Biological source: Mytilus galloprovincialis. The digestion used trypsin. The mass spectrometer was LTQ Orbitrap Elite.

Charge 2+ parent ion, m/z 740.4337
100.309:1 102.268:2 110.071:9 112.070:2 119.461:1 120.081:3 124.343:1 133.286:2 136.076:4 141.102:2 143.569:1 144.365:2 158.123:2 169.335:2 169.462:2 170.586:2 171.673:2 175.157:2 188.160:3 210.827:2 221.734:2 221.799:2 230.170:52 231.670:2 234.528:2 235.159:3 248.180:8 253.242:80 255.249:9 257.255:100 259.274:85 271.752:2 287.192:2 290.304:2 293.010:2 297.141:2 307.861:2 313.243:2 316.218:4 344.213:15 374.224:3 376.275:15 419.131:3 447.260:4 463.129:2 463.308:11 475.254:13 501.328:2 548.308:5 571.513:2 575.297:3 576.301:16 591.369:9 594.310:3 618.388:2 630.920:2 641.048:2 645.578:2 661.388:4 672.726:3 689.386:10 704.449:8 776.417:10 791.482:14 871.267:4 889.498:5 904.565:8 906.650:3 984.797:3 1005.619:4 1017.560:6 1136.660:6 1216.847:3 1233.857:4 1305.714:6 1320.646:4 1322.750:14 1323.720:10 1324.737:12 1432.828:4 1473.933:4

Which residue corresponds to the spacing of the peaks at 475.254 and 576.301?
It works out to 101.047, which fits threonine (T) (residue mass 101.048).

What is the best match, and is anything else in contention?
{"(+229.16)-NMTISLQSK(+229.16)": "very high, 99%"}

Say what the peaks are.
tag ion (230.170), b3 (576.301), b1 (344.213), y1 (376.275), y5 (791.482), b2 (475.254), y2 (463.308), b5 (776.417), b4 (689.386), y3 (591.369), y4 (704.449), y6 (904.565), b7 (1017.560), y8 (1136.660), b6 (889.498), a3 (548.308), a2 (447.260), y7 (1005.619), a1 (316.218), a4 (661.388)

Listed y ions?
y1, y2, y3, y4, y5, y6, y7 and y8.